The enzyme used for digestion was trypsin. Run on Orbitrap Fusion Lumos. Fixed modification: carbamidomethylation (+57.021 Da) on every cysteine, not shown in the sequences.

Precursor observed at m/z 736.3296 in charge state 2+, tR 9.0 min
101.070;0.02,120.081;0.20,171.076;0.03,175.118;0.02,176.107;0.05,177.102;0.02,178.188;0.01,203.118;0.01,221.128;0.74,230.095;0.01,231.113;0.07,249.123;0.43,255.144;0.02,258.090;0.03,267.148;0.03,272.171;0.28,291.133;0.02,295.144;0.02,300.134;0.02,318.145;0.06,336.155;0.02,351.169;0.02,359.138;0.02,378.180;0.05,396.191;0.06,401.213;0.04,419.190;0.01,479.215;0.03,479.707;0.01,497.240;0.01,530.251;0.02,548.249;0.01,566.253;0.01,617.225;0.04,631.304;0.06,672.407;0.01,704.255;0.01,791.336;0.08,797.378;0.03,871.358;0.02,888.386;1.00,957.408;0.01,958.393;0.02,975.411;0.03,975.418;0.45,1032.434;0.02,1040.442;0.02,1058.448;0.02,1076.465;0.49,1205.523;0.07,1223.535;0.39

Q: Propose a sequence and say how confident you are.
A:
- TFFTSPCTEEPR (confident, 99%)

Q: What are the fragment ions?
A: 120.08: F immonium; 175.12: y1; 221.13: a2; 230.10: int(PC-CO); 231.11: b2-H2O; 249.12: b2; 255.14: y2-NH3; 258.09: int(PC); 267.15: int(FF-CO); 272.17: y2; 295.14: int(FF); 318.15: int(FTS-H2O); 336.16: int(FTS); 359.14: int(PCT); 378.18: b3-H2O; 396.19: b3; 401.21: y3; 497.24: b4; 530.25: y4; 617.23: int(PCTEE); 631.30: y5; 791.34: y6; 871.36: y7-NH3; 888.39: y7; 957.41: y8-H2O; 958.39: y8-NH3; 975.42: y8; 1058.45: y9-H2O; 1076.47: y9; 1205.52: y10-H2O; 1223.54: y10

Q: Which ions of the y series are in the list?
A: y1, y2, y3, y4, y5, y6, y7, y8, y9 and y10.

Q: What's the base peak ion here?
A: Ion: y7. m/z: 888.386. Corresponds to the last 7 residues (PCTEEPR), charge 1+.